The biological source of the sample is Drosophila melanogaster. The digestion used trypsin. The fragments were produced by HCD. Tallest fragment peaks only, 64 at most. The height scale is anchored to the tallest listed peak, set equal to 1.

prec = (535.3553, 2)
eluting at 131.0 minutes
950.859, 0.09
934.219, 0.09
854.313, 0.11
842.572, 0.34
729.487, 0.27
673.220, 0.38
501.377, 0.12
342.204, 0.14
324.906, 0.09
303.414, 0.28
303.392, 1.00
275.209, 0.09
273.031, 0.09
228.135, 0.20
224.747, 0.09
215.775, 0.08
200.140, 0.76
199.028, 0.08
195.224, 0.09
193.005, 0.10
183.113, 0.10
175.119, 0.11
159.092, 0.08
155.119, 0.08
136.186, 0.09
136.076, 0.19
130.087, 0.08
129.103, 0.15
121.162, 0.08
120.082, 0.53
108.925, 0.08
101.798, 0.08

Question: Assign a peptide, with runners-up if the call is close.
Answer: NLLLDLLKK [high]

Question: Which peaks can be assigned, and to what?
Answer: 129.103 y1-H2O; 130.087 y1-NH3; 200.140 a2; 228.135 b2; 275.209 y2; 342.204 int. LLD; 501.377 y4; 729.487 y6; 842.572 y7

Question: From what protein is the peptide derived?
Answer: NADP-retinol dehydrogenase (CG30491;CG30495, Q7JUS1), residues 162 to 170.

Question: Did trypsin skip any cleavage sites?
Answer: Yes, 1; the enzyme did not cut after K8.

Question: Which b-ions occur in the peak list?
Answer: b2.